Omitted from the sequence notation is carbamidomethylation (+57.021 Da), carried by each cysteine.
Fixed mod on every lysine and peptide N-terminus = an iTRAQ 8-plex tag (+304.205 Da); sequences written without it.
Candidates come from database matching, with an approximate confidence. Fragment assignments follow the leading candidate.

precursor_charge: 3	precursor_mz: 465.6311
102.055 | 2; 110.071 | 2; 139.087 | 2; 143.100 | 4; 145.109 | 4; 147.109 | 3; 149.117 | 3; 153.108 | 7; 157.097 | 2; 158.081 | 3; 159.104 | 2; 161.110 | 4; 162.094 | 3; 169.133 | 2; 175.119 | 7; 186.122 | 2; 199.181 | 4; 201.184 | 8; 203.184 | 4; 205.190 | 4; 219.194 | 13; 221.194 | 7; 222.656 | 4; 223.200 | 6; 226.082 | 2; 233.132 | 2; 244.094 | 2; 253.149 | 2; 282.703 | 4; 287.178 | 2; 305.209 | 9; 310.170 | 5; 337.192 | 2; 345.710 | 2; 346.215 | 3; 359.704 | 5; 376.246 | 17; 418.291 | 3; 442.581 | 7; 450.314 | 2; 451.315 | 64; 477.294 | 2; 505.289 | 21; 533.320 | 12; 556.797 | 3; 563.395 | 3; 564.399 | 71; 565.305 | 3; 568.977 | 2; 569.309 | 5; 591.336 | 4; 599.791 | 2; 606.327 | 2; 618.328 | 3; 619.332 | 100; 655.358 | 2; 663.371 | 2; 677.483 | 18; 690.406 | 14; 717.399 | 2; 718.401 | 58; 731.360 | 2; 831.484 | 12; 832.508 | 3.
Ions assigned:
y1 +K: 451.315
y2 +L: 564.399
y2²⁺: 282.703
y3 +I: 677.483
b1 +A: 376.246
b2 +E: 505.289
b3 +N: 619.332
b4 +V: 718.401
b5 +I: 831.484
a2: 477.294
a3: 591.336
a4: 690.406
immonium E: 102.055
intact tag: 305.209
Best candidate: AENVILK [0.50]; AENVLIK [0.50]
Mass alone cannot separate the I and L versions.
Observed mass: 1393.871 Da

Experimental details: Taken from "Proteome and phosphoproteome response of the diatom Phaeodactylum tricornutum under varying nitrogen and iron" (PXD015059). Source species: Phaeodactylum tricornutum. Experimental condition: material: cells. The digesting enzyme was trypsin. The instrument in this experiment was LTQ Orbitrap Velos.